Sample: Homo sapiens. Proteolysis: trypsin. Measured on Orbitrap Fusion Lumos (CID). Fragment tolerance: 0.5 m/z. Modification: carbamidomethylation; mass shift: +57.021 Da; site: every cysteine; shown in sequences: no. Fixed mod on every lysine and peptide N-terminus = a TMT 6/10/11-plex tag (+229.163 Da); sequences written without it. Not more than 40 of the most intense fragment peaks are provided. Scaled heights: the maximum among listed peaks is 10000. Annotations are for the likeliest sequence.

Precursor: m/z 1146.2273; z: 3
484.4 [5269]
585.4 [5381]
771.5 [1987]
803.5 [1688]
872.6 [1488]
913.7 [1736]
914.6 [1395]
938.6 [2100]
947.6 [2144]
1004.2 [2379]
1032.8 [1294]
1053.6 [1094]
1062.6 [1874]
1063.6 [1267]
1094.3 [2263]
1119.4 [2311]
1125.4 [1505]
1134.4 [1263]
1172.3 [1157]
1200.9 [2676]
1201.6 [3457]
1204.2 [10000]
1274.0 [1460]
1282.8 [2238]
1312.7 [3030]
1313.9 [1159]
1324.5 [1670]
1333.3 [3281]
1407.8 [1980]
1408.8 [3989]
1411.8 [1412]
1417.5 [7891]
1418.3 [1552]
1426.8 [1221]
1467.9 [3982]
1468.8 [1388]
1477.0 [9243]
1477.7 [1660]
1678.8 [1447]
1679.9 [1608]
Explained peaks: 484.4 y4; 585.4 y5 +T; 771.5 y7 +SV; 872.6 y8 +T; 1312.7 y11 +NYY; 1411.8 y12 +V; 803.5 b5; 1407.8 b10; 1678.8 b13 +EAA; 947.6 b15 2+ +NT; 1062.6 b17 2+ +MV; 1119.4 b18 2+ +N; 1201.6 b19 2+ +Y; 1282.8 b20 2+ +Y; 1333.3 b21 2+ +T; 1477.0 b24 2+ +SVT; 938.6 b15-H2O 2+; 1004.2 b16-H2O 2+; 1053.6 b17-H2O 2+; 1417.5 b23-H2O 2+; 1467.9 b24-H2O 2+; 1313.9 y11 iso1; 1679.9 b13 iso1
Possible peptides: {"NQAFIEMNTEEAANTMVNYYTSVTPVLR selected as M+1": 0.85}
PTMs: only the fixed ones
Formula: C147[13C]4H236N37[15N]O49S2
Monoisotopic mass: 3434.6689 Da
Backbone bonds with an ion: 12 of 27
From protein: Polypyrimidine tract-binding protein 1 (PTBP1, P26599)
Residues: 95-122
Protein's organism: Homo sapiens
Order not fixed by the main ion series: N1-I5, E6-E10, E11-A13, N14-T15, S22-V23, P25-R28